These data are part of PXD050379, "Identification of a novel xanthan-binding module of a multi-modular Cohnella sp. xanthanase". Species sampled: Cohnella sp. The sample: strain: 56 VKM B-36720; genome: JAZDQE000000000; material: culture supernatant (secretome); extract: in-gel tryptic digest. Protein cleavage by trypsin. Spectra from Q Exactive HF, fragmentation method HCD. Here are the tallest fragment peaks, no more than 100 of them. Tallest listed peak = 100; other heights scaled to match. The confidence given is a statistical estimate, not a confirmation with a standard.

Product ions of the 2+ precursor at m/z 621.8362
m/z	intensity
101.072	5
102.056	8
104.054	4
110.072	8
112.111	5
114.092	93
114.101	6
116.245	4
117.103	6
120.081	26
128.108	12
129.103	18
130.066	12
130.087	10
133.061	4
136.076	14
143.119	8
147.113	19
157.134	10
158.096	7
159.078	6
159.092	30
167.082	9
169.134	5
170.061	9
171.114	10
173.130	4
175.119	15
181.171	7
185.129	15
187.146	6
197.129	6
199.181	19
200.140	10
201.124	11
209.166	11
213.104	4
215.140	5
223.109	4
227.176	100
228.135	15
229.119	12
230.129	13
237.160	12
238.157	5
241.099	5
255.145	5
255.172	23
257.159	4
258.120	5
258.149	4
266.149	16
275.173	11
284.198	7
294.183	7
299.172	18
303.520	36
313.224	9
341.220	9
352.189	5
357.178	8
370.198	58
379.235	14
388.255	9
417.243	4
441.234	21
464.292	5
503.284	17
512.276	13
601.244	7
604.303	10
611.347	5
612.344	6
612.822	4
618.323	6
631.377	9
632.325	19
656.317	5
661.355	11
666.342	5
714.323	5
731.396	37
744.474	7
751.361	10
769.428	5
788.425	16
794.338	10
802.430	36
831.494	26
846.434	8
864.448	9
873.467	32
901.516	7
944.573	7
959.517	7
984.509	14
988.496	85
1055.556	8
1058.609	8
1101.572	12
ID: [Acetyl]-VLDAAVEDLQK
Est. probability: 85%
Next best: none
Mods: acetylation on the N-terminus | Precursor error: +6.0 ppm | Matched intensity: 52% | Cleavages seen: 10 of 10 | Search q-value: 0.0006 | Protein: Large ribosomal subunit protein uL5 (rplE, A0ABT6T991) | Observed mass: 1241.658 Da
Assigned peaks:
| m/z | ion |
|---|---|
| 147.113 | y1 |
| 275.173 | y2 |
| 388.255 | y3 |
| 503.284 | y4 |
| 632.325 | y5 |
| 731.396 | y6 |
| 802.430 | y7 |
| 873.467 | y8 |
| 988.496 | y9 |
| 1101.572 | y10 |
| 255.172 | b2 |
| 370.198 | b3 |
| 441.234 | b4 |
| 512.276 | b5 |
| 611.347 | b6 |
| 129.103 | y1-H2O |
| 130.087 | y1-NH3 |
| 257.159 | y2-H2O |
| 258.149 | y2-NH3 |
| 237.160 | b2-H2O |
| 352.189 | b3-H2O |
| 114.092 | a1 |
| 227.176 | a2 |
| 612.822 | parent-H2O^2+ |
| 143.119 | internal AV-CO |
| 171.114 | internal AV |
| 201.124 | internal LD-CO |
| 229.119 | internal LD |
| 357.178 | internal DLQ |
| 101.072 | Q immonium |
| 102.056 | E immonium |